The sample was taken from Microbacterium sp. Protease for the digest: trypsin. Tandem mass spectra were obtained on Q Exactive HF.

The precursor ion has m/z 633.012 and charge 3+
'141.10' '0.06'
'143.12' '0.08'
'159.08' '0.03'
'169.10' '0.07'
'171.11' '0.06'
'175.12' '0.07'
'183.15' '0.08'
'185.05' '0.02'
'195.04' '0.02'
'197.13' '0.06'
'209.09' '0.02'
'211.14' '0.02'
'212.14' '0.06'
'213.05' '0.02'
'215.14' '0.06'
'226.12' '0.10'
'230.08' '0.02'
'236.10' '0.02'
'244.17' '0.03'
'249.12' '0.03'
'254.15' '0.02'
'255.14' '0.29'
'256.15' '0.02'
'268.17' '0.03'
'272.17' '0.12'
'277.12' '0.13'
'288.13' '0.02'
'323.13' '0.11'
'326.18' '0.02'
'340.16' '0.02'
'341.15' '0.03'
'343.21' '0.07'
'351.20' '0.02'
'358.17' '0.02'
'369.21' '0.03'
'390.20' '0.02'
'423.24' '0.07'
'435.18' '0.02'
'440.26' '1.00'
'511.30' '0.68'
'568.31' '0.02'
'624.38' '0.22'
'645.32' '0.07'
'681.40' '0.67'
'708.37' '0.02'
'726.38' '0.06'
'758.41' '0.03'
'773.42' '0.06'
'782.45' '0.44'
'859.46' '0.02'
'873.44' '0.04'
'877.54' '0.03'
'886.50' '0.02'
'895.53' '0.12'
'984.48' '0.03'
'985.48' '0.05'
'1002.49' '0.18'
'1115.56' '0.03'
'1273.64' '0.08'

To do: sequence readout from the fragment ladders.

The neutral mass calculated from the precursor m/z 633.012 and charge 3+ is 1896.014 Da.

y fragments, read from the C-terminus, starting with one water and one proton (19.018):
y1 175.12: +156.10 = R
y2 272.17: +97.05 = P
y3 343.21: +71.04 = A
y4 440.26: +97.05 = P
y5 511.30: +71.04 = A
y6 624.38: +113.08 = L/I
y7 681.40: +57.02 = G
y8 782.45: +101.05 = T
y9 895.53: +113.08 = L/I
Between the last y ion and the whole peptide (MH+): 1001.49 = a gap (residues unknown)

b series, read from the N-terminus, starting from a proton (1.007):
b2 230.08: +229.07 = a gap (could be D + N, in either order)
b3 358.17: +128.09 = K
b5 568.31: +210.14 = a gap (could be L/I + P, in either order)
b7 726.38: +158.07 = a gap (could be A + S, or G + T, in either order)
b8 873.44: +147.06 = F
b9 1002.49: +129.05 = E
b10 1115.56: +113.07 = L/I
b12 1273.64: +158.08 = a gap (could be A + S, or G + T, in either order)

Sequence with mass gaps: {229.07}K{210.14}{158.07}FELTGLAPAPR. I and L are not distinguished.

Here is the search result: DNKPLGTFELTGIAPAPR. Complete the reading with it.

229.07 = DN (calculated 229.070)
210.14 = PL (calculated 210.137)
158.07 = GT (calculated 158.069)
Peptide mass: 1896.011 Da (calculated).

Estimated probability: 99%
Peak labels: 141.10 = int. AP-CO, 143.12 = int. LG-CO, 159.08 = int. GT, 169.10 = int. AP, 171.11 = int. LG, 175.12 = y1, 183.15 = int. PL-CO, 211.14 = int. PL, 213.05 = b2-NH3, 230.08 = b2, 249.12 = int. TF, 255.14 = y2-NH3, 256.15 = y5 2+, 268.17 = int. PLG, 272.17 = y2, 277.12 = int. FE, 326.18 = y3-NH3, 340.16 = b3-H2O, 341.15 = b3-NH3, 343.21 = y3, 358.17 = b3, 369.21 = int. PLGT, 390.20 = int. FEL, 423.24 = y4-NH3, 435.18 = int. GTFE, 440.26 = y4, 511.30 = y5, 568.31 = b5, 624.38 = y6, 645.32 = int. PLGTFE, 681.40 = y7, 708.37 = b7-H2O, 726.38 = b7, 782.45 = y8, 873.44 = b8, 877.54 = y9-H2O, 895.53 = y9, 984.48 = b9-H2O, 1002.49 = b9, 1115.56 = b10, 1273.64 = b12